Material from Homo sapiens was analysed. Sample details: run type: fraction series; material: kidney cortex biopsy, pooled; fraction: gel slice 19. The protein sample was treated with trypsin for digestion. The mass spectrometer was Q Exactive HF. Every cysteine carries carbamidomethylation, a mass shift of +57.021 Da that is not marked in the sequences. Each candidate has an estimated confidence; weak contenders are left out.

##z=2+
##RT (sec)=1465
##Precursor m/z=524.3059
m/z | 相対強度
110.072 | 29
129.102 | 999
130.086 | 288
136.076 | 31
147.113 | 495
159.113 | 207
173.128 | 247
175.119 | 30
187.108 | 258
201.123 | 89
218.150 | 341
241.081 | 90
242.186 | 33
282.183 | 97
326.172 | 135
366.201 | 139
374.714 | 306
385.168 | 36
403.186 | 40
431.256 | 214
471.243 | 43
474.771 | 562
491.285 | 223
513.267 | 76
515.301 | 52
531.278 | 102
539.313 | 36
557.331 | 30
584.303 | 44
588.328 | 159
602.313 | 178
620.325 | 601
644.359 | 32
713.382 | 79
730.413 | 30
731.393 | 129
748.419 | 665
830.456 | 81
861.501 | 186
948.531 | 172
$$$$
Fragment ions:
129.102	y_1-18
748.419	y_7
620.325	y_6
474.771	y_9(2+)
147.113	y_1
218.150	y_2
374.714	y_7(2+)
130.086	y_1-17
187.108	b_2
491.285	y_5
431.256	y_8(2+)
159.113	a_2
861.501	y_8
602.313	y_6-18
948.531	y_9
366.201	b_7(2+)
731.393	b_7
282.183	b_3-18
201.123	y_2-17
830.456	b_8
713.382	b_7-18
515.301	parent-18(2+)
539.313	b_5-18
242.186	int IK
644.359	b_6
557.331	b_5
730.413	y_7-18
Putative peptide: VSIKESSVAK (confidence 0.99)
PTMs: none
Monoisotopic mass: 1046.5972 Da
Source protein: MOB-like protein phocein (MOB4, Q9Y3A3)